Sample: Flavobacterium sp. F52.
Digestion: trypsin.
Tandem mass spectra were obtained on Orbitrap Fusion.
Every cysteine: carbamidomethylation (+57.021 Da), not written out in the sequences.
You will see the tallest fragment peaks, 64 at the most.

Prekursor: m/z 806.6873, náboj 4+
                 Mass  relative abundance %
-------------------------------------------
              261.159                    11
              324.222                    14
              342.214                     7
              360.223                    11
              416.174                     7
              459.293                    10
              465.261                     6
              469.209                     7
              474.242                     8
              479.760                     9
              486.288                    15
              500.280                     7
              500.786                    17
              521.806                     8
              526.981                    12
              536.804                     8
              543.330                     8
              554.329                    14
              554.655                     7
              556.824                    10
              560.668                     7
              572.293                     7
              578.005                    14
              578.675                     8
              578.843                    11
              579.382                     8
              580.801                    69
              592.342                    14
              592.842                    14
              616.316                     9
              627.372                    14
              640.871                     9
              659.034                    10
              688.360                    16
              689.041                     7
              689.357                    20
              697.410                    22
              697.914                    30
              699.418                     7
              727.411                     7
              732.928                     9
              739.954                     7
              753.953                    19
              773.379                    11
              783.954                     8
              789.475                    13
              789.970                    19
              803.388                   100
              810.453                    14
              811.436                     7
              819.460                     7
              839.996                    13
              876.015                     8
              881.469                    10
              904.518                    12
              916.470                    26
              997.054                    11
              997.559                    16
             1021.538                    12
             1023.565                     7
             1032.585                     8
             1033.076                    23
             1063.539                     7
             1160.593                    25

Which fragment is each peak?
* 261.159 = y2
* 360.223 = y3
* 459.293 = y4
* 688.360 = y7
* 803.388 = y8
* 916.470 = y9
* 1063.539 = y10
* 1160.593 = y11
* 580.801 = y11(2+)
* 616.316 = y12(2+)
* 500.280 = b8(2+)
* 556.824 = b9(2+)
* 592.342 = b10(2+)
* 640.871 = b11(2+)
* 697.410 = b12(2+)
* 753.953 = b13(2+)
* 789.475 = b14(2+)
* 839.996 = b15(2+)
* 997.054 = b19(2+)
* 1032.585 = b20(2+)
* 342.214 = y3-H2O
* 572.293 = y11-NH3(2+)
* 1023.565 = b20-H2O(2+)
* 592.842 = b10(2+) iso1
* 697.914 = b12(2+) iso1
* 789.970 = b14(2+) iso1
* 997.559 = b19(2+) iso1

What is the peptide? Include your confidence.
KTNKDWLILAPILATAGADAPFIN[+0.9840]GGDVVNK
Confidence: 0.98

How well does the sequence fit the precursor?
Theory gives m/z 806.6895; the error is then -2.7 ppm.

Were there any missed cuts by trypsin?
missed=2; after K1 and K4.

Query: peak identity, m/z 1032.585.
m/z 1032.585: b20(2+), the first 20 residues (KTNKDWLILAPILATAGADA), charge 2+.

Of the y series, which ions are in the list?
y2, y3, y4, y7, y8, y9, y10, y11 and y12.